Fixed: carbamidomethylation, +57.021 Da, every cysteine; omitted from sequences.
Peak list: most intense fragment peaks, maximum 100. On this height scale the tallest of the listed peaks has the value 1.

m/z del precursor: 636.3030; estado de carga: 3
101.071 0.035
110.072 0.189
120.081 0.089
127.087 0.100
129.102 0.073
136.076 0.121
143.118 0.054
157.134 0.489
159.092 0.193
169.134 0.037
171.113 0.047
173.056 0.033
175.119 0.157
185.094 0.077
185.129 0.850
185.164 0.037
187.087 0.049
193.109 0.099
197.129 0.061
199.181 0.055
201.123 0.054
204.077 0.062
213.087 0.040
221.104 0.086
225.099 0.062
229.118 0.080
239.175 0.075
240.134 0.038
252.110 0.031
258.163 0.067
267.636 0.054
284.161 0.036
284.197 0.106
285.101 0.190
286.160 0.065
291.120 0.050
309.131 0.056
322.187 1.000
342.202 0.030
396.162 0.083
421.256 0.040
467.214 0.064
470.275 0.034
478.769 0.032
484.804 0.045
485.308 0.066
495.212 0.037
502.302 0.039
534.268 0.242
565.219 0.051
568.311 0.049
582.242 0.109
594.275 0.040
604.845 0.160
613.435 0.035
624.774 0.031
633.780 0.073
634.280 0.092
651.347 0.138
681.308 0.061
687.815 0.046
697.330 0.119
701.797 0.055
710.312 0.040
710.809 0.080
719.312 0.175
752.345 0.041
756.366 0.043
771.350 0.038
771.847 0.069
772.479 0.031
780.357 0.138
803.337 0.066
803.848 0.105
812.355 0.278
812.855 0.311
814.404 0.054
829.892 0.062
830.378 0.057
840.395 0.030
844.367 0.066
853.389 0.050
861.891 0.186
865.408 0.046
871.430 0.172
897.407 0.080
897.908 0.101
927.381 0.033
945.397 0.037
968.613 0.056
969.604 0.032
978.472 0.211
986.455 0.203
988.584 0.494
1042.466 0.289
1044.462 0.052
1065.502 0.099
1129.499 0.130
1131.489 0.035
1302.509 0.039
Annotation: 110.07 = immonium H | 120.08 = immonium F | 136.08 = immonium Y | 143.12 = internal AV-28 | 157.13 = a2 | 159.09 = immonium W | 171.11 = internal AV | 175.12 = y1 | 185.09 = internal SP | 185.13 = b2 | 213.09 = internal PD | 225.10 = internal HS | 252.11 = internal NH | 267.64 = y4(2+) | 284.20 = b3 | 309.13 = internal GNH | 322.19 = y2 | 396.16 = internal GNHS | 470.28 = b4 | 495.21 = internal WGNH | 534.27 = y4 | 624.77 = y10-18(2+) | 633.78 = y10(2+) | 634.28 = y10(2+)+i | 697.33 = y5 | 710.31 = y12-18(2+) | 719.31 = y12(2+) | 780.36 = y13-64(2+) | 803.85 = y13-17(2+) | 812.36 = y13(2+) | 812.86 = y13(2+)+i | 829.89 = y14-64(2+) | 844.37 = y6 | 861.89 = y14(2+) | 865.41 = y15-64(2+) | 897.41 = y15(2+) | 897.91 = y15(2+)+i | 978.47 = y8-64 | 1042.47 = y8 | 1065.50 = y9-64 | 1129.50 = y9
Proposed sequence: LAVWGNHSPTM[Oxidation]YPDFR
Confidence: 99%
Mods: oxidation on M11 | Formula: C87H123N23O24S | Calculated mass: 1905.8832 Da | Precursor error: +2.1 ppm | Precursor neutral mass: 1905.887 Da | Residues the ladder does not order: G5-N6, P9-T10, P13-D14

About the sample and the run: Species in the dataset: Homo sapiens and Burkholderia thailandensis. Experimental condition: extract: total lysate (input); fraction: gel band 9. Proteins were proteolysed with trypsin. Which instrument? Q Exactive.